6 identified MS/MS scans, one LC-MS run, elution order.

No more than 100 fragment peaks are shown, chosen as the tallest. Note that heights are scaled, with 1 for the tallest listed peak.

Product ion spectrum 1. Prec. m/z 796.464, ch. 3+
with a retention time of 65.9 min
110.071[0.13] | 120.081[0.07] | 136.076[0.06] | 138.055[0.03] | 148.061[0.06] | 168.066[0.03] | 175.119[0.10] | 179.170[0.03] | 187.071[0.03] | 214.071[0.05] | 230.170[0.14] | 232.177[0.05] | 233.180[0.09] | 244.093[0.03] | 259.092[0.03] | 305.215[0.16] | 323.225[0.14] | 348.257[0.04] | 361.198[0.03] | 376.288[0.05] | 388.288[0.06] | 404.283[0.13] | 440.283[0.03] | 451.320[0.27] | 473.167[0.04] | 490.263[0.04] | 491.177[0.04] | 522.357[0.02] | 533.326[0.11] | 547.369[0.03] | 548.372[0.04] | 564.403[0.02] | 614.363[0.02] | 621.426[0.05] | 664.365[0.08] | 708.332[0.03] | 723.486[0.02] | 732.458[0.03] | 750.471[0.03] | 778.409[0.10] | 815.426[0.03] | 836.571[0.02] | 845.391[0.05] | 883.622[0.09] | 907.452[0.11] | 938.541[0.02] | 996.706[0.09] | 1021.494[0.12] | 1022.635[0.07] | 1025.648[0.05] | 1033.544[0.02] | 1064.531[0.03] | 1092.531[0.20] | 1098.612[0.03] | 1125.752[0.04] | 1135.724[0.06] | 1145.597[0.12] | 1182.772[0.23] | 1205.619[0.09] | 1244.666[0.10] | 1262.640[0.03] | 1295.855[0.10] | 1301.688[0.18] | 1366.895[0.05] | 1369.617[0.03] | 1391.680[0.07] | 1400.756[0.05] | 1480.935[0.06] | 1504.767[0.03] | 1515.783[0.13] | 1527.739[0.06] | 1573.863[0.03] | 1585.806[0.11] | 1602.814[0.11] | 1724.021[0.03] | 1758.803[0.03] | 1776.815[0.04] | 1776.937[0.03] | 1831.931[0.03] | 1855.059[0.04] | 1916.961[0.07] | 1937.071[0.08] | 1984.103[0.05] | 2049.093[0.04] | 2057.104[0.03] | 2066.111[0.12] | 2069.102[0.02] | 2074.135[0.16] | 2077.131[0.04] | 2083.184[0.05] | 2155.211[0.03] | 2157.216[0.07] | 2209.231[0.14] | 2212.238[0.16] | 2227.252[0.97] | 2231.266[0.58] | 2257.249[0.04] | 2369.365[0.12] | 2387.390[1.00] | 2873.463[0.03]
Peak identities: 451.320 y1, 883.622 y2, 996.706 y3, 1125.752 y4, 1182.772 y5, 1295.855 y6, 1366.895 y7, 1480.935 y8, 1724.021 y10, 1855.059 y11, 1984.103 y12, 404.283 b1, 533.326 b2, 664.365 b3, 778.409 b4, 907.452 b5, 1021.494 b6, 1092.531 b7, 1205.619 b8, 1262.640 b9, 1391.680 b10, 1504.767 b11, 1937.071 b12, 732.458 y8-17^2, 376.288 a1, 1064.531 a7, 2387.390 prec, 305.215 whole tag
Best match: (tmtpro)-VEMNENALGELK(tmtpro)K(tmtpro)
Estimated probability: 99%
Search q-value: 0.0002; Measured neutral mass: 2386.370 Da

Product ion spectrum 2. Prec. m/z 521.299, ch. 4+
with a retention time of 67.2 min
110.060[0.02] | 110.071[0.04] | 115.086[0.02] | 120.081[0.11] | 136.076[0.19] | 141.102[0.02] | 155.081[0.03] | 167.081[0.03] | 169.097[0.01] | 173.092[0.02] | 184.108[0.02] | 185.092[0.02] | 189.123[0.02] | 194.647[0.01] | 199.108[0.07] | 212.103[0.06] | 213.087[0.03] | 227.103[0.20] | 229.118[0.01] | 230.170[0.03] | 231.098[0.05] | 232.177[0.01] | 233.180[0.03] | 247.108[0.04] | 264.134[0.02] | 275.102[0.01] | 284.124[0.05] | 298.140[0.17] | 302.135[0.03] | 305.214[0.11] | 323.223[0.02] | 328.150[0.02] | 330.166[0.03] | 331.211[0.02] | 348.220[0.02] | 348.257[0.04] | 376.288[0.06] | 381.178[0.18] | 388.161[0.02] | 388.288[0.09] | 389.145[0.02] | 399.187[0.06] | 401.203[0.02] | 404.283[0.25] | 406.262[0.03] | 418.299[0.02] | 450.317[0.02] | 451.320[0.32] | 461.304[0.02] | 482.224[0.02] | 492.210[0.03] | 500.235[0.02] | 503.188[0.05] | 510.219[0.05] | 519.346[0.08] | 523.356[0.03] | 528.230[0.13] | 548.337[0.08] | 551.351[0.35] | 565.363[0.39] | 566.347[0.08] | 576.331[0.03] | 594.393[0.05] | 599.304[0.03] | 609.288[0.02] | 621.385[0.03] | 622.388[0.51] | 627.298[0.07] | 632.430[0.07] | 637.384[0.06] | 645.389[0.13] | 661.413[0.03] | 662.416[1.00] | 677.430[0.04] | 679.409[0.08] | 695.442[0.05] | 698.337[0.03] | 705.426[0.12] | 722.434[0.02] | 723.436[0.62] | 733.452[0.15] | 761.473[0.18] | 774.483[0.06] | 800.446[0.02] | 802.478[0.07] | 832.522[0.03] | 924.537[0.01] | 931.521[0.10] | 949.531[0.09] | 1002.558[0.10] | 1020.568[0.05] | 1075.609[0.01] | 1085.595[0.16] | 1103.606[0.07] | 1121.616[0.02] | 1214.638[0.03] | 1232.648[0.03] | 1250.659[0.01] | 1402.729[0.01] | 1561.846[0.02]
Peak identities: 451.320 y1, 565.363 y2, 662.416 y3, 733.452 y4, 832.522 y5, 404.283 b1, 551.351 b2, 622.388 b3, 723.436 b4, 949.531 b6, 1020.568 b7, 1121.616 b8, 1250.659 b9, 548.337 y2-17, 645.389 y3-17, 705.426 b4-18, 802.478 b5-18, 931.521 b6-18, 1002.558 b7-18, 1103.606 b8-18, 1232.648 b9-18, 376.288 a1, 523.356 a2, 594.393 a3, 695.442 a4, 141.102 internal-AP-28, 155.081 internal-AT-18, 169.097 internal-AP, 173.092 internal-AT, 184.108 internal-PN-28, 199.108 internal-TP, 212.103 internal-PN, 213.087 internal-TE-18, 227.103 internal-PE, 229.118 internal-EV, 231.098 internal-TE, 284.124 internal-EAT-18, 298.140 internal-PEA, 302.135 internal-EAT, 328.150 internal-TPE, 330.166 internal-TEV, 399.187 internal-ATPE, 401.203 internal-ATEV, 528.230 internal-PEATE, 627.298 internal-PEATEV, 120.081 imm F, 305.214 whole tag
Best match: (tmtpro)-VFATPEATEVAPNK(tmtpro)
Estimated probability: 99%
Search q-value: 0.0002; Protein match: Basal cell adhesion molecule (Bcam, Q9ESS6); Measured neutral mass: 2081.167 Da

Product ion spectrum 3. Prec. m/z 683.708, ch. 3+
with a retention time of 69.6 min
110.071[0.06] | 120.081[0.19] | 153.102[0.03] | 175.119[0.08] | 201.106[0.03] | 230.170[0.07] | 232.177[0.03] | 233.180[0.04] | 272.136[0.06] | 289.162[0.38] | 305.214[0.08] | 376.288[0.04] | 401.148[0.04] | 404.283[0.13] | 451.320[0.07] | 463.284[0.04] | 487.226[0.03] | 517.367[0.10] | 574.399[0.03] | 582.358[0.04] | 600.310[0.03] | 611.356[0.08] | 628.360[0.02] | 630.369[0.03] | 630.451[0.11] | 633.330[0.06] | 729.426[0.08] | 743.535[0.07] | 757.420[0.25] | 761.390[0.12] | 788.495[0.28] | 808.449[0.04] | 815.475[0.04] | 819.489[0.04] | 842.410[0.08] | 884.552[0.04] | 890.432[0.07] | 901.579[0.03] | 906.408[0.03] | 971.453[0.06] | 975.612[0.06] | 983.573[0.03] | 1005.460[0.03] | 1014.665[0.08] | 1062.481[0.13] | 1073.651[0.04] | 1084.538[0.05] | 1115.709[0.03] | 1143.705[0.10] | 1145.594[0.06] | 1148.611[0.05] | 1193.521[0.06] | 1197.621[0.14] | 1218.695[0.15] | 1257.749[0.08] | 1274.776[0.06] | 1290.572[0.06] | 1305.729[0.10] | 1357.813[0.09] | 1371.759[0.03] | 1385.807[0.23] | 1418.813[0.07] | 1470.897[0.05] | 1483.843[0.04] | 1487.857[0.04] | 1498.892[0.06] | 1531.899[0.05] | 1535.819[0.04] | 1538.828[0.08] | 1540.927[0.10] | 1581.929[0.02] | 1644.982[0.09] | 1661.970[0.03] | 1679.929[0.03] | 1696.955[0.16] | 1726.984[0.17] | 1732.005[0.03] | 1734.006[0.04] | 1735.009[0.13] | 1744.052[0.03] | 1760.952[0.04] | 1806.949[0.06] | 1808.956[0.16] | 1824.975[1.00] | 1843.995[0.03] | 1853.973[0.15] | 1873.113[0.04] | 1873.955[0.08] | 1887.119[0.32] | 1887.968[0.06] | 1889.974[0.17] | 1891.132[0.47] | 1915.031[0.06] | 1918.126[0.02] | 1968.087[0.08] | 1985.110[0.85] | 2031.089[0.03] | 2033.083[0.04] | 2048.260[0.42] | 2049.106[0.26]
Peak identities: 175.119 y1, 289.162 y2, 906.408 y7, 574.399 b2, 788.495 b4, 901.579 b5, 1014.665 b6, 1143.705 b7, 1257.749 b8, 1385.807 b9, 1498.892 b10, 1760.952 b12, 272.136 y2-17, 487.226 y4-64, 600.310 y5-64, 842.410 y7-64, 971.453 y8-64, 1084.538 y9-64, 1197.621 y10-64, 884.552 b5-17, 1581.929 b11-64, 1696.955 b12-64, 1115.709 a7, 1357.813 a9, 1470.897 a10, 2049.106 prec, 305.214 whole tag
Best match: (tmtpro)-IRVDILENQLM(ox)DNR
Estimated probability: 90%
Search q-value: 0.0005; Measured neutral mass: 2048.102 Da

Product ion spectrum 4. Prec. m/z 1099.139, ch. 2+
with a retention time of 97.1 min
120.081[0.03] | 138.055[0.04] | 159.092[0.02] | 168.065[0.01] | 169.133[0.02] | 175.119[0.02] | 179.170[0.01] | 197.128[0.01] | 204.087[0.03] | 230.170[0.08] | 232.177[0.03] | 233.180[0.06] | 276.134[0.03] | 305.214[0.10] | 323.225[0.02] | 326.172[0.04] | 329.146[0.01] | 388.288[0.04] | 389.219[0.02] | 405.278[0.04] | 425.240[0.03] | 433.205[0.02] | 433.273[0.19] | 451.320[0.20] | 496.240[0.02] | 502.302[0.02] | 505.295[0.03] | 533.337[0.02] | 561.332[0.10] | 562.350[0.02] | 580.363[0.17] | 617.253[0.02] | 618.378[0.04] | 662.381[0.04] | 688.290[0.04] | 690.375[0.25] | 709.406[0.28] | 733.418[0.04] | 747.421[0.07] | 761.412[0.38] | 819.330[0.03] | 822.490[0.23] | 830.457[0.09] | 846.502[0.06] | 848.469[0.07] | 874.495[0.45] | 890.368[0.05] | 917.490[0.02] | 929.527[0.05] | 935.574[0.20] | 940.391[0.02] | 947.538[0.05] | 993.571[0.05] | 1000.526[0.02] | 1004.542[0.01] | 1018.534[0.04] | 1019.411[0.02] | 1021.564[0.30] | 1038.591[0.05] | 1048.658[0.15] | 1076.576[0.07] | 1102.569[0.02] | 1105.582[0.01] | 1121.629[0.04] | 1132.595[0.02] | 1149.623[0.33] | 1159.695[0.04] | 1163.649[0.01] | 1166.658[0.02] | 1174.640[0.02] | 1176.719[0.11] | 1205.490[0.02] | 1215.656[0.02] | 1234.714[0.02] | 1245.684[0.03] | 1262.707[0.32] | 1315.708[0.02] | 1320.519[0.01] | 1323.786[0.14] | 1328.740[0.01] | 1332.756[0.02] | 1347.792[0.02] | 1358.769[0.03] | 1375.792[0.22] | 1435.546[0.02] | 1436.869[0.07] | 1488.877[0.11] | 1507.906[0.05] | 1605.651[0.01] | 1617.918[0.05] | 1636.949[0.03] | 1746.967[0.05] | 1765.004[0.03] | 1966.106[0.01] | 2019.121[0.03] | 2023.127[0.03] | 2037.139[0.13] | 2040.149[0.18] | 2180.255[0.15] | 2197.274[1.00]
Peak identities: 451.320 y1, 580.363 y2, 709.406 y3, 822.490 y4, 935.574 y5, 1048.658 y6, 1176.719 y7, 1323.786 y8, 1436.869 y9, 1507.906 y10, 1636.949 y11, 1765.004 y12, 433.273 b1, 561.332 b2, 690.375 b3, 761.412 b4, 874.495 b5, 1021.564 b6, 1149.623 b7, 1262.707 b8, 1375.792 b9, 1488.877 b10, 1617.918 b11, 1746.967 b12, 562.350 y2-18, 1159.695 y7-17, 1004.542 b6-17, 1132.595 b7-17, 1245.684 b8-17, 1358.769 b9-17, 405.278 a1, 533.337 a2, 662.381 a3, 733.418 a4, 846.502 a5, 993.571 a6, 1121.629 a7, 1234.714 a8, 1347.792 a9, 2197.274 prec, 276.134 internal-FQ, 329.146 internal-QEA, 389.219 internal-LFQ, 502.302 internal-LFQL, 120.081 imm F, 305.214 whole tag
Best match: (tmtpro)-QQEALFQLLIEEK(tmtpro)
Estimated probability: 99%
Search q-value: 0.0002; Protein match: inositol-1,4-bisphosphate 1-phosphatase (Inpp1, A0ABK0LV86); Measured neutral mass: 2196.263 Da

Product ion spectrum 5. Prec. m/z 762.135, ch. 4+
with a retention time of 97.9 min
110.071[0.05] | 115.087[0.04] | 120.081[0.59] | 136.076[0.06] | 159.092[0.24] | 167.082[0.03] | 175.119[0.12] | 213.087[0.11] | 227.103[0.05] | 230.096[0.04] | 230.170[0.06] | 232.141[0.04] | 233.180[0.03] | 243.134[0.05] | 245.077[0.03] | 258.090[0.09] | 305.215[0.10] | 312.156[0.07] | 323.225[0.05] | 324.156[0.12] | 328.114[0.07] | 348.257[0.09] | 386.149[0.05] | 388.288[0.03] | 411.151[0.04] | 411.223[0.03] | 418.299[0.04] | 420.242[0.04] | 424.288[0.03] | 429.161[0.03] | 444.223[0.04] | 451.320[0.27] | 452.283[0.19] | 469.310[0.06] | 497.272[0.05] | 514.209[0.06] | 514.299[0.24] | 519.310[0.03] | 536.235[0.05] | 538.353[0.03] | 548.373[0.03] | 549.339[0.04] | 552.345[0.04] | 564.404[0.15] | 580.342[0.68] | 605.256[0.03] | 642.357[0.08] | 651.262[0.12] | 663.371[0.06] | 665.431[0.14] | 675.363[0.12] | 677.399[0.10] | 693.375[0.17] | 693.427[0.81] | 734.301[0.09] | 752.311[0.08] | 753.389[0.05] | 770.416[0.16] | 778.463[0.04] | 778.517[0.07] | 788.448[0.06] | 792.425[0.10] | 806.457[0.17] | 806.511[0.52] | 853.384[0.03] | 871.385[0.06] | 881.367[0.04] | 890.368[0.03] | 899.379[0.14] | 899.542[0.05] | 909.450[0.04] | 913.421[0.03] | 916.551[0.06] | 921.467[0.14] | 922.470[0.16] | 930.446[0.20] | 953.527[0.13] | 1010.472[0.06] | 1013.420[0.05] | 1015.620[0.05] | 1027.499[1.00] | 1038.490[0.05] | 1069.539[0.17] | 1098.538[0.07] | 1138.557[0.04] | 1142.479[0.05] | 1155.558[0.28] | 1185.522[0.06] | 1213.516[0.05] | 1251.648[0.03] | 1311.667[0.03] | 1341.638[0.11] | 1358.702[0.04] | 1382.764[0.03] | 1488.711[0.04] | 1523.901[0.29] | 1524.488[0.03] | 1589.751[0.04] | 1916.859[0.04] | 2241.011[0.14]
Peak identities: 175.119 y1, 514.299 y4, 642.357 y5, 770.416 y6, 930.446 y7, 1027.499 y8, 1098.538 y9, 1155.558 y10, 1341.638 y11, 1488.711 y12, 1589.751 y13, 1916.859 y16, 452.283 b1, 580.342 b2, 693.427 b3, 806.511 b4, 497.272 y4-17, 753.389 y6-17, 913.421 y7-17, 1010.472 y8-17, 424.288 a1, 552.345 a2, 665.431 a3, 778.517 a4, 213.087 internal-PD, 227.103 internal-PE, 230.096 internal-PC(cam)-28, 243.134 internal-LE, 258.090 internal-PC(cam), 324.156 internal-PPE, 328.114 internal-PDD, 386.149 internal-PC(cam)Q, 429.161 internal-PDDT, 514.209 internal-PC(cam)QQ, 536.235 internal-PPEPD, 651.262 internal-PPEPDD, 120.081 imm F, 159.092 imm W, 305.215 whole tag
Best match: (tmtpro)-FQLLPPEPDDTFWGAPC(cam)QQPLER
Estimated probability: 99%
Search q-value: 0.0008; Protein match: Transmembrane protein 198 (Tmem198, A6JW38); Measured neutral mass: 3044.511 Da

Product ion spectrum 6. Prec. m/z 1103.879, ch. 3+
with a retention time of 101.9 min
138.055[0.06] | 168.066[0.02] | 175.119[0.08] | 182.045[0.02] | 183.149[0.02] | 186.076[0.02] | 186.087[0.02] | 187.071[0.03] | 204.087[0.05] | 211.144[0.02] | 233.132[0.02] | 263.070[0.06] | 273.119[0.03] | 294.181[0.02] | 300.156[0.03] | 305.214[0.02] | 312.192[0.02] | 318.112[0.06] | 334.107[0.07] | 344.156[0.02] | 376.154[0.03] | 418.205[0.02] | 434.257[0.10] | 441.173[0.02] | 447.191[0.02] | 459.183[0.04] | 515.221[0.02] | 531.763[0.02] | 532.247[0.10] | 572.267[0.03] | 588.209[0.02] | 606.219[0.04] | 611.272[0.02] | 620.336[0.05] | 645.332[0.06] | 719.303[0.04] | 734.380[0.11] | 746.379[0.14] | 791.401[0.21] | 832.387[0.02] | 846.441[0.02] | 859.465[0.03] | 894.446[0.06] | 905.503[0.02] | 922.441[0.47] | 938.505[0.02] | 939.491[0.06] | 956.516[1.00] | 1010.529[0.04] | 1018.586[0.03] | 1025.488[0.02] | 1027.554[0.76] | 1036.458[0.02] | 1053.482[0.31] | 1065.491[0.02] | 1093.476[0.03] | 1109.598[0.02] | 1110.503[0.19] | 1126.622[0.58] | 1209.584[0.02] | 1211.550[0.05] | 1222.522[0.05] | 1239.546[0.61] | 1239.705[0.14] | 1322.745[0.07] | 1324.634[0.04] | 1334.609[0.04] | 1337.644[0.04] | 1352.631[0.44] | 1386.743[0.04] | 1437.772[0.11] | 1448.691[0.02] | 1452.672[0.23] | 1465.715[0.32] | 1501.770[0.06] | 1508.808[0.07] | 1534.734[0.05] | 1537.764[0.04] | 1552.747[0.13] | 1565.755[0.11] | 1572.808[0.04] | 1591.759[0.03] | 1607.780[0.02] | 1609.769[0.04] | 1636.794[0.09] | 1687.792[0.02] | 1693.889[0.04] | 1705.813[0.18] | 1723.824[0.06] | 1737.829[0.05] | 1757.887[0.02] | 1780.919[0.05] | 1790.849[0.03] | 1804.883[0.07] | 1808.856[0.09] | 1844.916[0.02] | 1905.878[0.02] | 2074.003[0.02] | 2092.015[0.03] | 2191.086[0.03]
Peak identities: 175.119 y1, 418.205 y3, 532.247 y4, 645.332 y5, 746.379 y6, 859.465 y7, 956.516 y8, 1027.554 y9, 1126.622 y10, 1239.705 y11, 1386.743 y12, 1501.770 y13, 1572.808 y14, 1757.887 y16, 1844.916 y17, 434.257 b1, 620.336 b2, 734.380 b3, 791.401 b4, 922.441 b5, 1053.482 b6, 1110.503 b7, 1239.546 b8, 1352.631 b9, 1465.715 b10, 1552.747 b11, 1609.769 b12, 1737.829 b13, 1808.856 b14, 515.221 y4-17, 938.505 y8-18, 939.491 y8-17, 1010.529 y9-17, 1109.598 y10-17, 1322.745 y12-64, 1437.772 y13-64, 1508.808 y14-64, 1693.889 y16-64, 1780.919 y17-64, 1036.458 b6-17, 1093.476 b7-17, 1222.522 b8-17, 1334.609 b9-18, 1448.691 b10-17, 1534.734 b11-18, 1591.759 b12-18, 1790.849 b14-18, 1905.878 b15-18, 894.446 a5, 1025.488 a6, 1211.550 a8, 1324.634 a9, 183.149 internal-PL-28, 186.087 internal-GQ, 187.071 internal-GE, 211.144 internal-PL, 263.070 internal-DM(ox), 273.119 internal-SGQ, 294.181 internal-PLT-18, 300.156 internal-GEL, 312.192 internal-PLT, 318.112 internal-MGE, 334.107 internal-ADM(ox), 344.156 internal-SGQA, 376.154 internal-DM(ox)I, 447.191 internal-ADM(ox)I, 305.214 whole tag
Best match: (tmtpro)-EWNGMMGELLSGQADM(ox)IVAPLTINNER
Estimated probability: 99%
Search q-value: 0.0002; Protein match: Glutamate receptor ionotropic, NMDA 1 (Grin1, P35439); Measured neutral mass: 3308.615 Da

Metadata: Sample from Rattus norvegicus. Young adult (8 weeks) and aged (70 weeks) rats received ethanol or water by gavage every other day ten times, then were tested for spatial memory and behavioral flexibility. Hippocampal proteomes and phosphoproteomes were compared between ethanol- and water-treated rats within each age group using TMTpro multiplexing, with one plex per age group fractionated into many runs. Sample details: material: hippocampus; time: aged (70 weeks old at start); tmt mix: ethanol gavage and water gavage rats; fraction: 4. The proteins were cleaved with trypsin. Acquired on Q Exactive HF.